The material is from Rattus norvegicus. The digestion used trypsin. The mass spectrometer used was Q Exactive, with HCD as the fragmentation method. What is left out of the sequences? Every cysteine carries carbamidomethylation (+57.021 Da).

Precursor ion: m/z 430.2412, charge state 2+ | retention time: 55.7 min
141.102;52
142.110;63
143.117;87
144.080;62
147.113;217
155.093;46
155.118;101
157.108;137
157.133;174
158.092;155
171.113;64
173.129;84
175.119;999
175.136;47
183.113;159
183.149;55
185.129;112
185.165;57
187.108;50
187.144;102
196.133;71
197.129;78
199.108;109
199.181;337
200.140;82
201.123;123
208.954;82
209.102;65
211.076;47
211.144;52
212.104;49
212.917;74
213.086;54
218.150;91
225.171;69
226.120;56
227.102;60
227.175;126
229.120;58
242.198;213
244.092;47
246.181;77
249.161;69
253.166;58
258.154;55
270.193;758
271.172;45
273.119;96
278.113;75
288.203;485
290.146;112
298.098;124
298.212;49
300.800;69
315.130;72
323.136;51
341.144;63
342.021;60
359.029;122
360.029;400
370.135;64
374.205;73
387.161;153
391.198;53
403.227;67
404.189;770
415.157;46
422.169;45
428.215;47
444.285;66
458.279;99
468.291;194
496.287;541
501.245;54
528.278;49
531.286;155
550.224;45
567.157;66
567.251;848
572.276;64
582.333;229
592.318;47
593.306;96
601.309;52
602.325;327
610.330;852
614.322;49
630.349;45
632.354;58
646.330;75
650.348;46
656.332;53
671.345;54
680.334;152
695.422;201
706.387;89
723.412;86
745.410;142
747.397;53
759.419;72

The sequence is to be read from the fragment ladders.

Taking the precursor at m/z 430.2412 with its charge of 2+, we get a neutral mass of 858.468 Da.

y series, C-terminal residue first, counted from water plus a proton (19.018):
y1 175.119: +156.101 = R
y2 288.203: +113.084 = L/I
y3 403.227: +115.024 = D
y4 531.286: +128.059 = Q
y5 602.325: +71.039 = A
MH+ minus the last y ion: 257.15 = a gap that fits E + K, or R + T (order open)

b ladder, starting at 1.007 for a proton, read from the N-terminus:
b2 258.154: +257.147 = a gap that fits E + K, or R + T (order open)
b(n) 572.276: +314.122 = a gap that fits Q + W (order open)
MH+ less water exceeds the last b ion by 269.19, corresponding to a gap that fits L/I + R (order open)

That gives [257.147 Da]AQDLR; these steps do not settle the rest. L is written for L/I.

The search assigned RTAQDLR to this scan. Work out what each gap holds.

257.147: RT, 257.149 by calculation
Its calculated mass is 858.467 Da, and the precursor gives 858.468.

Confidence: 98%
Annotated peaks: 157.11 -> y1-18, 158.09 -> y1-17, 175.12 -> y1, 258.15 -> b2, 271.17 -> y2-17, 288.20 -> y2, 403.23 -> y3, 531.29 -> y4, 572.28 -> b5, 602.33 -> y5
Probably mixed in: RLPENLYNDR (3+, m/z 430.56): 270.19 -> b2, 290.15 -> y2, 404.19 -> y3, 496.29 -> b4, 567.25 -> y4, 610.33 -> b5, 680.33 -> y5, 723.41 -> b6